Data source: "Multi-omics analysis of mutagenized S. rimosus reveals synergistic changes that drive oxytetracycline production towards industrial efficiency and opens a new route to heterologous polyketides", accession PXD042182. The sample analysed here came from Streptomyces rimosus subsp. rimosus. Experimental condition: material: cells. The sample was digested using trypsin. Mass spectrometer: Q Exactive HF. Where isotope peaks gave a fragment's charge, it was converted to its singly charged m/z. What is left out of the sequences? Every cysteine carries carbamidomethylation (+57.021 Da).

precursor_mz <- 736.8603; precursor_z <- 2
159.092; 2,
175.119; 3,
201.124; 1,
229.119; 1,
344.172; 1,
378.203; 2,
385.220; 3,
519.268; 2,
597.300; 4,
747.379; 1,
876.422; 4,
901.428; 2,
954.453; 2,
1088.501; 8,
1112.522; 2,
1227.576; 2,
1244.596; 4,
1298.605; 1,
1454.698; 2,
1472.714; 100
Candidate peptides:
  VERPDEVESAWR (99%)
Elemental formula: C63H97N19O22 | Calculated mass: 1471.7056 Da | Precursor error: +0.3 ppm | Matched intensity: 96% | Backbone bonds with an ion: 7 of 11 | Species: Streptomyces rimosus | Precursor neutral mass: 1471.706 Da | Residues whose order the peaks leave open: V1-E2, P4-D5, V7-E8, S9-A10
Ions assigned:
175.119,y1
519.268,y4
747.379,y6
876.422,y7
1088.501,y9
1244.596,y10
229.119,b2
385.220,b3
597.300,b5
954.453,b8
1112.522,b10
1298.605,b11
344.172,y2-NH3
1227.576,y10-NH3
201.124,a2
1472.714,precursor
159.092,immonium W